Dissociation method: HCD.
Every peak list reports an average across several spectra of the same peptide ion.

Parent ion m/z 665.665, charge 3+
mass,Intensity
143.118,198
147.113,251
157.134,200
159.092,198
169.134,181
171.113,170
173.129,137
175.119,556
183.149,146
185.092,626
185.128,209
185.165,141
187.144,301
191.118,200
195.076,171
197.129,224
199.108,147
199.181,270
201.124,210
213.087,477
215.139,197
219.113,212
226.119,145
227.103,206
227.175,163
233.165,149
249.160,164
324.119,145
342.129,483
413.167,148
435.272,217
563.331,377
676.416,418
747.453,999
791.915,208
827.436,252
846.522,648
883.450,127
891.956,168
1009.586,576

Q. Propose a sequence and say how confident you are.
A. {"DPEASENDKYVALQFLR": "confident"}

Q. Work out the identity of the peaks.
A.
| m/z | ion |
|---|---|
| 143.118 | int. VA-CO |
| 157.134 | int. AL-CO |
| 171.113 | int. VA |
| 175.119 | y1 |
| 185.092 | a2 |
| 185.128 | int. AL |
| 195.076 | b2-H2O |
| 199.108 | int. PE-CO |
| 213.087 | b2 |
| 227.103 | int. PE |
| 324.119 | b3-H2O |
| 342.129 | b3 |
| 413.167 | b4 |
| 435.272 | y3 |
| 563.331 | y4 |
| 676.416 | y5 |
| 747.453 | y6 |
| 791.915 | y13²⁺ |
| 827.436 | y14²⁺ |
| 846.522 | y7 |
| 883.450 | y15-NH3²⁺ |
| 891.956 | y15²⁺ |
| 1009.586 | y8 |